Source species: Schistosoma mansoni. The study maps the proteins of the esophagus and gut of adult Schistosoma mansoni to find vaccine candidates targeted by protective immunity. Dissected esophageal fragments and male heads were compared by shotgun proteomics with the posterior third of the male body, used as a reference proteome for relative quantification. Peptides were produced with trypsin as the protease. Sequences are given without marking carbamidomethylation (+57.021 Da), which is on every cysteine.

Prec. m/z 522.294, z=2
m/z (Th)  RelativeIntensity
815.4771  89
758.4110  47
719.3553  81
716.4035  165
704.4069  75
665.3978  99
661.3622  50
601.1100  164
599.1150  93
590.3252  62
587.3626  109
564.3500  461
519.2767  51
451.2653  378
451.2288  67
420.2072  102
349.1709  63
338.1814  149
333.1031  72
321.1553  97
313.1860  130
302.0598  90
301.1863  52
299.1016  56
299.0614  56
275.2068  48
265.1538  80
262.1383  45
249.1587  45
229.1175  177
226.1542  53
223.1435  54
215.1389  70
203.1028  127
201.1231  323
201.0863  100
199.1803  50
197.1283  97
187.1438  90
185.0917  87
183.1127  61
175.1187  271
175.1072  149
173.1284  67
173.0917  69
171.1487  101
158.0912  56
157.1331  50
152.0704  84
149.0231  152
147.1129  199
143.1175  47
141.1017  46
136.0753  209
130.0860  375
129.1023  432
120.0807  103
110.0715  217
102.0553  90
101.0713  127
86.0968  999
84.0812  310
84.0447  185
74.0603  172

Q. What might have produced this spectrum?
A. DLVEAVNKR
Certainty: almost certain

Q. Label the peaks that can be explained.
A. [(84.0447, "immonium E-H2O"), (84.0812, "immonium K-NH3"), (86.0968, "immonium L/I"), (102.0553, "immonium E"), (158.0912, "y(1)-NH3"), (175.1187, "y(1)"), (201.1231, "a(2)"), (229.1175, "b(2)"), (587.3626, "y(5)"), (716.4035, "y(6)"), (815.4771, "y(7)")]